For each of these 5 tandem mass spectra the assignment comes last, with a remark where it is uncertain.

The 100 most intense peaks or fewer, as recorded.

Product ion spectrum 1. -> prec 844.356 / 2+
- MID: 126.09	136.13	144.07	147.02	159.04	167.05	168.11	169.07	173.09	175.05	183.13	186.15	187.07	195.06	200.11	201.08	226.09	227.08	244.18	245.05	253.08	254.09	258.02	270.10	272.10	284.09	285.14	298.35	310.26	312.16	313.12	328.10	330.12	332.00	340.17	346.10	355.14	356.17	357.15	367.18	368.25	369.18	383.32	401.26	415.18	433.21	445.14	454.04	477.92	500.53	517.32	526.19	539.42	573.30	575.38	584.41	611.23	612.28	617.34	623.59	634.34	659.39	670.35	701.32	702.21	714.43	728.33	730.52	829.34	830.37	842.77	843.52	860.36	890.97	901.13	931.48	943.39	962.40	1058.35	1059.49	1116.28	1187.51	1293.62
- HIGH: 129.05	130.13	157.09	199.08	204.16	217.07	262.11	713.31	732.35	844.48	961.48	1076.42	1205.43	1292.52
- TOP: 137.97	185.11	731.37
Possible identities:
1. LALSEDTEPSS(+79.97)SESR (45%)
2. LALSEDTEPS(+79.97)SSESR (30%)
3. LALSEDTEPSSS(+79.97)ESR (15%)
4. LALSEDTEPSSSES(+79.97)R (10%)
Same sequence; the site is what is uncertain.
Fragment assignments (best match): 157.09 -> a2+ or y1-H2O+, 167.05 -> b2-H2O+, 175.05 -> y1+, 185.11 -> b2+, 262.11 -> y2+, 270.10 -> a3+, 367.18 -> b4-H2O+, 415.18 -> y7++, 611.23 -> b6-H2O+, 634.34 -> y6-H3PO4+, 731.37 -> y7-H3PO4+, 732.35 -> y7-H3PO4+ iso1, 829.34 -> y7+, 830.37 -> y7+ iso1, 860.36 -> y8-H3PO4+, 961.48 -> y9-H3PO4+, 962.40 -> y9-H3PO4+ iso1, 1059.49 -> y9+, 1076.42 -> y10-H3PO4+, 1205.43 -> y11-H3PO4+, 1292.52 -> y12-H3PO4+, 1293.62 -> y12-H3PO4+ iso1

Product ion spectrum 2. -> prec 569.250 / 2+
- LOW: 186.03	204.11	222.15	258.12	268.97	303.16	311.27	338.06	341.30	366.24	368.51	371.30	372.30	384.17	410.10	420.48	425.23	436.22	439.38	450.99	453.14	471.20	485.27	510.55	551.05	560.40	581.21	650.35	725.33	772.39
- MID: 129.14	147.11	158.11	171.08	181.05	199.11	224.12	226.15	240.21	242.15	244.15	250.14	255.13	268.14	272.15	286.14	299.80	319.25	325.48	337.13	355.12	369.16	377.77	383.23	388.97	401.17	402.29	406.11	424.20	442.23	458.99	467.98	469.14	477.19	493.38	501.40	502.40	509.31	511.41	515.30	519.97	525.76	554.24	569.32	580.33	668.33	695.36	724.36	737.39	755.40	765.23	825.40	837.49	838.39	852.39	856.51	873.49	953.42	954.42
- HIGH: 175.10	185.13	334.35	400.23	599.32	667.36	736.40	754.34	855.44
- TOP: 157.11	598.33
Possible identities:
1. SPTSS(+79.97)PTPQR (90%)
PTMs: phosphorylation on S5 | Molecular formula: C43H73N14O20P | Theoretical neutral mass: 1136.4863 Da
Fragment assignments: 157.11 -> a2+, 175.10 -> y1+, 185.13 -> b2+, 258.12 -> a3+, 268.14 -> b3-H2O+, 286.14 -> b3+, 303.16 -> y2+, 334.35 -> y6-H3PO4++, 355.12 -> b4-H2O+, 383.23 -> y3-NH3+ or y6++, 400.23 -> y3+, 401.17 -> y3+ iso1, 442.23 -> b5-H3PO4+, 501.40 -> y4+, 525.76 -> y9++, 580.33 -> y5-H2O+, 598.33 -> y5+, 599.32 -> y5+ iso1, 667.36 -> y6-H3PO4+, 668.33 -> y6-H3PO4+ iso1, 754.34 -> y7-H3PO4+, 755.40 -> y7-H3PO4+ iso1, 852.39 -> y7+, 855.44 -> y8-H3PO4+, 856.51 -> y8-H3PO4+ iso1, 953.42 -> y8+, 954.42 -> y8+ iso1

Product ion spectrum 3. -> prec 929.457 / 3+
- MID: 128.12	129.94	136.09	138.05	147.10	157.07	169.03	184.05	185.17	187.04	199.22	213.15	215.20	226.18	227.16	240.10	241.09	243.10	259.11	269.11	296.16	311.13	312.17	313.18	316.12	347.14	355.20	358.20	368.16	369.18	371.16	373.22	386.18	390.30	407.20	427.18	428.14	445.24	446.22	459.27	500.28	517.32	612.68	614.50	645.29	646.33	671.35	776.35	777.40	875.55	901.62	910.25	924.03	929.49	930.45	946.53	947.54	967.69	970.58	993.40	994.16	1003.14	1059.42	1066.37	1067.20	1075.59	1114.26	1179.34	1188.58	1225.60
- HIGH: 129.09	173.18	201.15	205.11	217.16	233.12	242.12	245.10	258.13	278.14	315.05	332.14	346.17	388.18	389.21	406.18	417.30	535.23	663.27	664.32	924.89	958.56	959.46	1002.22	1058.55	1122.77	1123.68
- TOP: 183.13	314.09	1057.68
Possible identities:
1. VTMILQS(+79.97)PSFREELEGLIQEQMK (80%)
2. VTMILQSPS(+79.97)FREELEGLIQEQMK (20%)
Same sequence; the site is what is uncertain.
Fragment assignments (best match): 129.09 -> y1-H2O+, 147.10 -> y1+, 173.18 -> a2+, 183.13 -> b2-H2O+, 201.15 -> b2+, 278.14 -> y2+, 314.09 -> b3-H2O+, 332.14 -> b3+, 388.18 -> y3-H2O+, 406.18 -> y3+, 427.18 -> b4-H2O+ or b7++, 445.24 -> b4+, 535.23 -> y4+, 645.29 -> y5-H2O+ or y16+++, 663.27 -> y5+, 776.35 -> y6+, 777.40 -> y6+ iso1, 875.55 -> y14++, 946.53 -> y8+, 947.54 -> y8+ iso1, 967.69 -> y16++, 1002.22 -> y17-H3PO4++, 1075.59 -> y9+, 1122.77 -> y19-H3PO4++, 1188.58 -> y10+

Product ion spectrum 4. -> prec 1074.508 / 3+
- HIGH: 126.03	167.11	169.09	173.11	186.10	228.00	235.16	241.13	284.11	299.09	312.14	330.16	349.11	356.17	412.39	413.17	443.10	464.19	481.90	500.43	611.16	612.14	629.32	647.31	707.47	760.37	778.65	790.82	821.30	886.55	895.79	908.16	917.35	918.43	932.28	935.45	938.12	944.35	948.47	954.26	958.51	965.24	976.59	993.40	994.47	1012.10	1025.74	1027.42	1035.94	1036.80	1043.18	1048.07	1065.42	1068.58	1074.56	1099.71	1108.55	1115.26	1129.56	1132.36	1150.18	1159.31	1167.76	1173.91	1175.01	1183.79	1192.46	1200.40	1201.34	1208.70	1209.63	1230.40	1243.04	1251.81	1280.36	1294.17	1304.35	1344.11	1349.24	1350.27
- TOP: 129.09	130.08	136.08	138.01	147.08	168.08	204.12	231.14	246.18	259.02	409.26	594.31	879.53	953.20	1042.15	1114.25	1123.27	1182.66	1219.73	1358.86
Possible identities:
1. EEATSELPGAERPGRPASS(+79.97)PQDATIGQYVK (85%)
2. EEATSELPGAERPGRPAS(+79.97)SPQDATIGQYVK (10%)
Same sequence; the site is what is uncertain.
PTMs: phosphorylation on S19 | Molecular formula: C133H214N39O52P | Theoretical neutral mass: 3220.5038 Da
Fragment assignments (best match): 129.09 -> y1-H2O+, 136.08 -> Imm-Y, 147.08 -> y1+, 231.14 -> a2+, 241.13 -> b2-H2O+, 246.18 -> y2+, 259.02 -> b2+, 312.14 -> b3-H2O+, 330.16 -> b3+, 409.26 -> y3+, 413.17 -> b4-H2O+, 594.31 -> y5+, 629.32 -> b6-H2O+, 647.31 -> b6+, 707.47 -> y6+, 760.37 -> b7+, 790.82 -> b15++, 879.53 -> y8+, 953.20 -> b19-H3PO4++, 976.59 -> y18++, 994.47 -> y9+, 1042.15 -> parent-H3PO4+++, 1065.42 -> b21-H3PO4++, 1068.58 -> parent-H2O+++, 1123.27 -> b22-H3PO4++, 1219.73 -> y11+, 1294.17 -> b26-H3PO4++

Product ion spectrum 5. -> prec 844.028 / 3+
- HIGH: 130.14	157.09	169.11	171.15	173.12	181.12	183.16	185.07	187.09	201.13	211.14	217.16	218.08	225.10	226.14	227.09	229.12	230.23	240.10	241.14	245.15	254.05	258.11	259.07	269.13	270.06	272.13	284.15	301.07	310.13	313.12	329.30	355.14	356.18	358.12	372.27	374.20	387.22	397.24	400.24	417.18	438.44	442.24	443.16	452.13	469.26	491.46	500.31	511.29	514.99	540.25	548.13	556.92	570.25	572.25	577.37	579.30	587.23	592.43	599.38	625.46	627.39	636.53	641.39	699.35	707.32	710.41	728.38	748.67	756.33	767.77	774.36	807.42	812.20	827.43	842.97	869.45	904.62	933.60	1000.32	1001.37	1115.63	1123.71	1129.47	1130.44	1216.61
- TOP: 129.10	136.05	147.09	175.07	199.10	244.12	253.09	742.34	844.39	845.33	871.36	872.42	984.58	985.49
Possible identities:
1. DHFGLEGDEESTMLEDSVS(+79.97)PKK (85%)
2. DHFGLEGDEESTMLEDS(+79.97)VSPKK (10%)
Same sequence; the site is what is uncertain.
PTMs: phosphorylation on S19 | Molecular formula: C103H161N26O44PS | Theoretical neutral mass: 2529.0618 Da
Fragment assignments (best match): 147.09 -> y1+, 225.10 -> a2+, 253.09 -> b2+, 372.27 -> y3+, 400.24 -> b3+, 570.25 -> b5+, 699.35 -> b6+, 756.33 -> b7+, 871.36 -> b8+, 1000.32 -> b9+, 1129.47 -> b10+, 1216.61 -> b11+ or y11-H3PO4+

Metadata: The analysed material came from Mus musculus. Recorded on Orbitrap Fusion Lumos. The fragment scans are low resolution (about ±0.5 m/z).